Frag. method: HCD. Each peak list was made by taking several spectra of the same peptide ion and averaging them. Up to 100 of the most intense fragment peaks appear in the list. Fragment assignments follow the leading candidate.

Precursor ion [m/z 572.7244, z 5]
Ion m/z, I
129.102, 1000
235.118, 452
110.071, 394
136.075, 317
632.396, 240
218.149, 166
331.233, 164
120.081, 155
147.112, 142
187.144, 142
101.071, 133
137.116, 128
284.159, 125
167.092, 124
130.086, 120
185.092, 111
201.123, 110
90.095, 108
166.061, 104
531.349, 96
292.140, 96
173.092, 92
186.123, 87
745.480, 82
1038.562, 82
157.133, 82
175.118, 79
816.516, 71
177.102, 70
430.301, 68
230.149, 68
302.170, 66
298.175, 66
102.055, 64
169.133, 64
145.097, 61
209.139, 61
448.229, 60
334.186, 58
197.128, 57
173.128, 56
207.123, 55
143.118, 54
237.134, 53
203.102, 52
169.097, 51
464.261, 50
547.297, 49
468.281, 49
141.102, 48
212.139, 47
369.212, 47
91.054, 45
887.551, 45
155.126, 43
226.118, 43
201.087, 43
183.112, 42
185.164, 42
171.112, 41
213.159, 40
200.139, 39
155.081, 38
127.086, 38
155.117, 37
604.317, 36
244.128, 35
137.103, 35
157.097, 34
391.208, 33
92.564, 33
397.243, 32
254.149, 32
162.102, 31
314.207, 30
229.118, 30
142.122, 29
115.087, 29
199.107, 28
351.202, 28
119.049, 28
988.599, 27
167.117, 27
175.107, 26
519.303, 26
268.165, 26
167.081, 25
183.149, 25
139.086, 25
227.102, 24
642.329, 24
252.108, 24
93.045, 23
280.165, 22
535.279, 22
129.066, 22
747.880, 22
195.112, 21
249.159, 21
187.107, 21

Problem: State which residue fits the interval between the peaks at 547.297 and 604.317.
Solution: That is a gap of 57.020, so it matches glycine (G) (residue mass 57.021).

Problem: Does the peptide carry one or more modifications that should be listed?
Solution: Yes, report a heavy SILAC label on K15.

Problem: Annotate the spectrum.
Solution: 147.112 y1 | 218.149 y2 | 331.233 y3 | 430.301 y4 | 531.349 y5 | 632.396 y6 | 745.480 y7 | 816.516 y8 | 887.551 y9 | 988.599 y10 | 235.118 b2 | 334.186 b3 | 448.229 b4 | 547.297 b5 | 604.317 b6 | 129.102 y1-H2O | 130.086 y1-NH3 | 200.139 y2-H2O | 201.123 y2-NH3 | 314.207 y3-NH3 | 207.123 a2 | 519.303 a5 | 226.118 TAA-H2O internal | 244.128 TAA internal | 284.159 TTV-H2O internal | 302.170 TTV internal | 110.071 imm(H)

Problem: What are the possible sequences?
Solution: PHVNVGTIGHVDHGK(+8.01)TTLTAAITTVLAK
Confidence: 0.99

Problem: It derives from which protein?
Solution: Elongation factor Tu 2 (tufB, P0CE48), residues 11 to 38 (not unique: other genes encoding it, 1).

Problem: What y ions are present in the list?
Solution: y1, y2, y3, y4, y5, y6, y7, y8, y9 and y10.

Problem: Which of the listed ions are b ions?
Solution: b2, b3, b4, b5 and b6.

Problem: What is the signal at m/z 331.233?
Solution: The ion observed at m/z 331.233 is y3. It represents the last 3 residues (LAK), charge 1+.